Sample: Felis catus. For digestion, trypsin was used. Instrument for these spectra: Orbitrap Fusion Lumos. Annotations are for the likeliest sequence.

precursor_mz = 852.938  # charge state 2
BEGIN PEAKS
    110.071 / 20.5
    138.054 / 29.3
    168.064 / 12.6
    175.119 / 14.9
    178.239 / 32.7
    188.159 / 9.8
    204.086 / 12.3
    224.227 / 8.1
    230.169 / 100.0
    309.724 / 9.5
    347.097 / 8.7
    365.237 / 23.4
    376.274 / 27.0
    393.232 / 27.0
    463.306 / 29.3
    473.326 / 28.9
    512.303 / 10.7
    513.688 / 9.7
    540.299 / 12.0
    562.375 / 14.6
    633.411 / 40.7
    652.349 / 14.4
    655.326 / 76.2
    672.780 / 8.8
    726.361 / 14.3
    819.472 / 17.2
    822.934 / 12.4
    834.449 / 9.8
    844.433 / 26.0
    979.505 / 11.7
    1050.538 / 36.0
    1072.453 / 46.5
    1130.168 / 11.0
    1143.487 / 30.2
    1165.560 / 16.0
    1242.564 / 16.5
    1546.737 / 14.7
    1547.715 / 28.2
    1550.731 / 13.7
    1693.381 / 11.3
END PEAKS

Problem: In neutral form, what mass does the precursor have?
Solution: Multiplying (m/z − 1.00728) by 2 gives a neutral mass of 1703.861 Da.

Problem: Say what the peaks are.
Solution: {"y1": 376.27, "y2": 463.31, "y3": 562.38, "y4": 633.41, "y6": 819.47, "y7": 979.51, "y8": 1050.54, "y9": 1165.56, "b1": 393.23, "b2": 540.30, "b3": 655.33, "b4": 726.36, "b7": 1072.45, "b8": 1143.49, "b9": 1242.56, "a1": 365.24, "a2": 512.30, "int. DAC(cam)": 347.10, "cleaved tag": 230.17}

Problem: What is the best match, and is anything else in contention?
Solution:
* (tmt)-YFDAC(cam)ADAVSK(tmt) (confidence 0.99)

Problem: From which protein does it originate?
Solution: Ceramide transfer protein (CERT1, A0ABI7ZZU9), residues 312 to 322.